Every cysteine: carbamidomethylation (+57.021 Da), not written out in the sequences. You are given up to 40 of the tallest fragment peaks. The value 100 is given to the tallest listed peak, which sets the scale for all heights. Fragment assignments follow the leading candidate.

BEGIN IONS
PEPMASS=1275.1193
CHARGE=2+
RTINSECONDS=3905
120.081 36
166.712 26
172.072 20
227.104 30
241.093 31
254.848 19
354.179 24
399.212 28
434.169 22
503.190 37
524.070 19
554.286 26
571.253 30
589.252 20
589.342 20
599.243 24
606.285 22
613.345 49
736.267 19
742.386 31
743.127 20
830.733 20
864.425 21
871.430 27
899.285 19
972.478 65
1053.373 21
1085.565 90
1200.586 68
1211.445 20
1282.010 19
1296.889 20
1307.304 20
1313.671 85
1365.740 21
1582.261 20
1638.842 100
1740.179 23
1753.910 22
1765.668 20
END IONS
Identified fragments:
399.212 → y3 +HSR
613.345 → y5 +TL
742.386 → y6 +E
871.430 → y7 +E
972.478 → y8 +T
1085.565 → y9 +I
1200.586 → y10 +D
1313.671 → y11 +L
1638.842 → y14 +PEV
434.169 → b4
503.190 → b5-H2O
172.072 → int. NG
227.104 → int. PE
554.286 → int. PEVLD
120.081 → imm(F)
Candidates, best first: {"FDNGSIYNPEVLDITEETLHSR": "90%"}
Modified residues: none
Chemical formula: C111H169N29O40
Calculated monoisotopic mass: 2548.2082 Da
From protein: Large ribosomal subunit protein uL10 (RPLP0, P05388)
Residues: 193-214
Organism: Homo sapiens
Stretches of unproven order: F1-G4, S5-N8, P9-V11, T18-L19, H20-R22

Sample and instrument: The sample was taken from Homo sapiens. The sample: clinical group: histologically normal; time: adult; material: liver; extract: basic reversed-phase peptide fractionation; method: basic reversed-phase fractionation, LTQ Orbitrap Velos; fraction: 05. MS2 fragmentation method: HCD.